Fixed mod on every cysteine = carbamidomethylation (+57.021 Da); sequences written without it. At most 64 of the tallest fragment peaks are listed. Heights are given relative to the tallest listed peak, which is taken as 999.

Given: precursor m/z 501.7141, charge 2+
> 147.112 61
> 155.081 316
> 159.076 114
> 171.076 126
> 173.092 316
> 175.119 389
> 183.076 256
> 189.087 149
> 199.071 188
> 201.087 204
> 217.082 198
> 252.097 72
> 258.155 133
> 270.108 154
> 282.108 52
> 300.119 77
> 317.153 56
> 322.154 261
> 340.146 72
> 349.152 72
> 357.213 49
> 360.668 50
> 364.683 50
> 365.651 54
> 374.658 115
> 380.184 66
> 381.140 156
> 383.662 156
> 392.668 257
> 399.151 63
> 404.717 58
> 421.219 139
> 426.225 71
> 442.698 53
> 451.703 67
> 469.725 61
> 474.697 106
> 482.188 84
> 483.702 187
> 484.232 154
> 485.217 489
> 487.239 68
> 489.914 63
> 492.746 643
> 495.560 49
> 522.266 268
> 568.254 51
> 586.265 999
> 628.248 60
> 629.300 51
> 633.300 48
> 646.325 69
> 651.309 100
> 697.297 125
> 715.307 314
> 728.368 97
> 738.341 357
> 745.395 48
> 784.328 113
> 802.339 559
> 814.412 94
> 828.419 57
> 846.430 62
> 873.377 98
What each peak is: 159.076: internal-AS; 173.092: a(2); 175.119: y(1); 183.076: b(2)-H2O; 189.087: internal-SE-CO; 199.071: internal-SE-H2O; 201.087: b(2); 217.082: internal-SE; 258.155: y(2)-CH4SO; 270.108: b(3)-H2O; 322.154: y(2); 349.152: y(5)-H2O++; 392.668: y(6)-H2O++; 399.151: b(4)-H2O; 421.219: y(3)-CH4SO; 485.217: y(3); 522.266: y(4)-CH4SO; 568.254: y(4)-H2O; 586.265: y(4); 651.309: y(5)-CH4SO; 697.297: y(5)-H2O; 715.307: y(5); 738.341: y(6)-CH4SO; 784.328: y(6)-H2O; 802.339: y(6); 873.377: y(7)
Rank 1: EASETYM(+15.99)R, 99%
Mass error: +1.2 ppm; Backbone bonds with an ion: 7 of 7; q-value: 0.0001; Species: Toxoplasma gondii; Measured neutral mass: 1001.414 Da; Stretches of unproven order: none

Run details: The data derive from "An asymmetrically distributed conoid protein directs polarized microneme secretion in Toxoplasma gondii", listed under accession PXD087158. Material from Toxoplasma gondii ME49 was analysed. Experimental condition: extract: streptavidin enrichment of biotinylated proteins, in-gel tryptic digest. Digestion was done with trypsin.